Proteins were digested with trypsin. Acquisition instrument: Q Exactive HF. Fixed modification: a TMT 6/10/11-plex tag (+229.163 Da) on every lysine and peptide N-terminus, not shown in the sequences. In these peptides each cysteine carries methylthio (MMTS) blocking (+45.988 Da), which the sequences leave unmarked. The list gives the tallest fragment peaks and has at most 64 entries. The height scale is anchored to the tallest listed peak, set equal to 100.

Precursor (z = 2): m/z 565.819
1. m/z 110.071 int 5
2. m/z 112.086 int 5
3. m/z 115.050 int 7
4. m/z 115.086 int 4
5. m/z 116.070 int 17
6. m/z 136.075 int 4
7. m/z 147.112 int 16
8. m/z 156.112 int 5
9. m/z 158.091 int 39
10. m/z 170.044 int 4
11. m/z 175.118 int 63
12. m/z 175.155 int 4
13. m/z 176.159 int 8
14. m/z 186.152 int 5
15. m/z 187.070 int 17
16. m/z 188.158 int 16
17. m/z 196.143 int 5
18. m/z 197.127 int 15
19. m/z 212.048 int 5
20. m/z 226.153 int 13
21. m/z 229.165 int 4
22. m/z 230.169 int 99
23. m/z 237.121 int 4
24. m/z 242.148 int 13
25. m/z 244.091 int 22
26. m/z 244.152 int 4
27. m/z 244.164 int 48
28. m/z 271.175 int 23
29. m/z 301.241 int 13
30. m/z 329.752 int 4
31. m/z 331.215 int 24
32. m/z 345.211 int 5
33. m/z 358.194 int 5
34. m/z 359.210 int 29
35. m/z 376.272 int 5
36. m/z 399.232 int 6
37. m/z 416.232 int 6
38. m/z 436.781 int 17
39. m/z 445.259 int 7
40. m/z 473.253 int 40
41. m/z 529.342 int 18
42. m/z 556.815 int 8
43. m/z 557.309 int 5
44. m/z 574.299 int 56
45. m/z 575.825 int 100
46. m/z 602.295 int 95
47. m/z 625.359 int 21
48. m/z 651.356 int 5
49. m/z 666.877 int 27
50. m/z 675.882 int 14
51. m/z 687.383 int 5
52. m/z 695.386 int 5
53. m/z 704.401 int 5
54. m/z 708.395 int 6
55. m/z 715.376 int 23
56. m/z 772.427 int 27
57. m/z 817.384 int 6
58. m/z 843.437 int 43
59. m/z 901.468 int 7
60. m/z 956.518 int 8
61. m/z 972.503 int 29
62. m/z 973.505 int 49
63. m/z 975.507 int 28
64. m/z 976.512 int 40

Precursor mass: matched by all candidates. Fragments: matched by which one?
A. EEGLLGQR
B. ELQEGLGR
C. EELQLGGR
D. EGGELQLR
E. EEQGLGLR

Answer: D
Matched fragment ions of the b and y series: 4 for A, 4 for B, 4 for C, 10 for D and 5 for E.

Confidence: 99%
Peaks accounted for: 230.169 = tag ion, 602.295 = b4, 175.118 = y1, 574.299 = a4, 843.437 = b6, 473.253 = b3, 158.091 = y1-NH3, 359.210 = b1, 772.427 = y7, 331.215 = a1, 715.376 = b5, 271.175 = y2-NH3, 244.091 = int(GGE), 529.342 = y4, 556.815 = p-H2O(2+), 956.518 = b7, 445.259 = a3, 399.232 = y3-NH3, 416.232 = b2, 112.086 = R-NH3 immonium, 557.309 = p-NH3(2+), 687.383 = a5